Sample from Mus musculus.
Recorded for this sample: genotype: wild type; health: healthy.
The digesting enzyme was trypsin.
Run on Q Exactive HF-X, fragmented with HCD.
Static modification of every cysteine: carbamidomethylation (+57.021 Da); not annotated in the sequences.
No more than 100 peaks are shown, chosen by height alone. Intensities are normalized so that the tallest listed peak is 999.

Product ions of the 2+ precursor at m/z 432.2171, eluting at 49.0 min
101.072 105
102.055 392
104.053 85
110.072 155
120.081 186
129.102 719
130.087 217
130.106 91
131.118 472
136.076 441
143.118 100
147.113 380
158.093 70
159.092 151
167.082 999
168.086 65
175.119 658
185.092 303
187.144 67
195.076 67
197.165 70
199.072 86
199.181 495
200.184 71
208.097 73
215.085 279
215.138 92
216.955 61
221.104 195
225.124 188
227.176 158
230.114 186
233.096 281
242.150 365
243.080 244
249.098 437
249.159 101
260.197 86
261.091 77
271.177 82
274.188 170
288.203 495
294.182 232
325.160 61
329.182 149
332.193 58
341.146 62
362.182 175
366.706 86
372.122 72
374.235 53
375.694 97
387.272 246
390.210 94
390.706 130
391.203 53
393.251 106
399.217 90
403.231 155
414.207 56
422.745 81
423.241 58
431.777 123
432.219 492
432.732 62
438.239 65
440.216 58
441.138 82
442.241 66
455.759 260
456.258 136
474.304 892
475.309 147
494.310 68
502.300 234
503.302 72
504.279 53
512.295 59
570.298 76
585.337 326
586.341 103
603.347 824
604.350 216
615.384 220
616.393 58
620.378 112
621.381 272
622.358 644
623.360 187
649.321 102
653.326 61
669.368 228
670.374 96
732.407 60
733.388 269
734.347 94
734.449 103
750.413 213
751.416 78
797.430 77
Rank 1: EMESVLR - 99%
Elemental formula: C35H62N10O13S
Calculated monoisotopic mass: 862.4219 Da
Precursor error: -2.6 ppm
Observed mass: 862.420 Da
Fragment matches: 102.055 a1 | 104.053 imm. M | 158.093 y1-NH3 | 175.119 y1 | 233.096 a2 | 243.080 b2-H2O | 261.091 b2 | 271.177 y2-NH3 | 288.203 y2 | 372.122 b3-H2O | 387.272 y3 | 432.219 precursor^2+ | 474.304 y4 | 475.309 y4 13C | 585.337 y5-H2O | 586.341 y5-H2O 13C | 603.347 y5 | 604.350 y5 13C